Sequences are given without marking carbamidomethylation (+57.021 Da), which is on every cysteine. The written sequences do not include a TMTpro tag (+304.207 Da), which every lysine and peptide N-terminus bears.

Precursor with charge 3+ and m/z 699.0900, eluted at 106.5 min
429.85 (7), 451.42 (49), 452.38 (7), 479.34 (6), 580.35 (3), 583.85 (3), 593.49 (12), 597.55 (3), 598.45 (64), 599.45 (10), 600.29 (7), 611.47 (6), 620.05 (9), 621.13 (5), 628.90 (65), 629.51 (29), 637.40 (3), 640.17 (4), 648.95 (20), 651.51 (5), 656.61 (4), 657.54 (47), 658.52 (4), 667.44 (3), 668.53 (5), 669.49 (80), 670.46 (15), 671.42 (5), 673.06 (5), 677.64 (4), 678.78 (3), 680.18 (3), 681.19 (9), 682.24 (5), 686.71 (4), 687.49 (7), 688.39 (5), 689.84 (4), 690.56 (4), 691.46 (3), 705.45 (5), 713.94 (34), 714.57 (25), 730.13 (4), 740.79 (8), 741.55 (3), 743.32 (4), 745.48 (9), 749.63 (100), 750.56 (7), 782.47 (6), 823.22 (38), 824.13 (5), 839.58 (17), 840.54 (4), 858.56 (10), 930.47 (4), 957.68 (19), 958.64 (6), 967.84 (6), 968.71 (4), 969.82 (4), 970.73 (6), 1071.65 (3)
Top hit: GGLNVLVNNAGIAFK
ID confidence: almost certain, 99%
Modifications: only the fixed ones
Calculated monoisotopic mass: 2094.2447 Da
Precursor mass error: +1.7 ppm
Explained intensity: 68%
Measured neutral mass: 2094.248 Da
Peptide ends: one end was not made by the enzyme
Stretches of unproven order: G1-V5
Fragment assignments:
451.42  y1
452.38  y1 isotope
593.49  b9 2+
598.45  y2
599.45  y2 isotope
628.90  b10 2+
651.51  y3-H2O
657.54  b11 2+
669.49  y3
670.46  y3 isotope
713.94  b12 2+
745.48  b5
749.63  b13 2+
823.22  b14 2+
839.58  y5
858.56  b6
957.68  b7
958.64  b7 isotope
1071.65  b8

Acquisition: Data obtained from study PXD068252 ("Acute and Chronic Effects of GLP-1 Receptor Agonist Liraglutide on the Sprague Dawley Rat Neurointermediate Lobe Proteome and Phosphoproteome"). Organism of origin: Rattus norvegicus. Sample details: material: neurointermediate lobe of pituitary; strain: Sprague Dawley; fraction: 10. Proteolytic enzyme: trypsin. MS2 spectra: CID, acquired on Orbitrap Fusion Lumos. Expect fragment mass errors of up to 0.5 m/z.